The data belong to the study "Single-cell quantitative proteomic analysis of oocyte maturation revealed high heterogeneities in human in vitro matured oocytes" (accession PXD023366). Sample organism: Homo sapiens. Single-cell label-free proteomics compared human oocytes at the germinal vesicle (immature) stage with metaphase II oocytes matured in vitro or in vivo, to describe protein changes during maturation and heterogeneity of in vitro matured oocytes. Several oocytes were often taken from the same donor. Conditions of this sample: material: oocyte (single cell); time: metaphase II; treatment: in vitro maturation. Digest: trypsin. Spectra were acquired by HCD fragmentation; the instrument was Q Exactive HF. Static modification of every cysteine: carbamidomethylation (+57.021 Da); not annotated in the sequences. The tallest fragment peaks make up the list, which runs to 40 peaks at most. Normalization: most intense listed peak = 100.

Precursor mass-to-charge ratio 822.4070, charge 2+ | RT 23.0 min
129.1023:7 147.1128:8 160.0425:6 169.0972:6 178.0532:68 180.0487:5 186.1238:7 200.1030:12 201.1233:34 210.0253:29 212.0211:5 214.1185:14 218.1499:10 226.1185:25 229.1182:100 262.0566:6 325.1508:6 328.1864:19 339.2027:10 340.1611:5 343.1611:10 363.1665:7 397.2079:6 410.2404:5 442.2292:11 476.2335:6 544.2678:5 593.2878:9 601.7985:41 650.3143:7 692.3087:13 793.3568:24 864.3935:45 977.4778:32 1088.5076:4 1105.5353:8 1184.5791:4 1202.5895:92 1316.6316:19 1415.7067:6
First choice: VEVNPQLATSEEEAK (confident)
Modifications: none
Molecular formula: C69H114N18O28
Calculated mass: 1642.8050 Da
Intensity explained: 80%
Bonds covered: 11 of 14
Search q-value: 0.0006
Source protein: Arginase-2, mitochondrial (ARG2, P78540)
Species: Homo sapiens
Order not shown by the fragments: V1-E2, S10-E11
Peak labels:
129.1023 7 y1-H2O
147.1128 8 y1
160.0425 6 ?
169.0972 6 ?
178.0532 68 ?
180.0487 5 ?
186.1238 7 internal-VN-CO
200.1030 12 ?
201.1233 34 a2
210.0253 29 ?
212.0211 5 ?
214.1185 14 internal-VN
218.1499 10 y2
226.1185 25 internal-PQ
229.1182 100 b2
262.0566 6 ?
325.1508 6 internal-EVN-H2O
328.1864 19 b3
339.2027 10 internal-PQL
340.1611 5 internal-NPQ
343.1611 10 internal-EVN
363.1665 7 ?
397.2079 6 ?
410.2404 5 internal-PQLA
442.2292 11 b4
476.2335 6 y4
544.2678 5 y10-H2O^2
593.2878 9 y11-NH3^2
601.7985 41 y11^2
650.3143 7 b6-NH3
692.3087 13 y6
793.3568 24 y7
864.3935 45 y8
977.4778 32 y9
1088.5076 4 y10-NH3
1105.5353 8 y10
1184.5791 4 y11-H2O
1202.5895 92 y11
1316.6316 19 y12
1415.7067 6 y13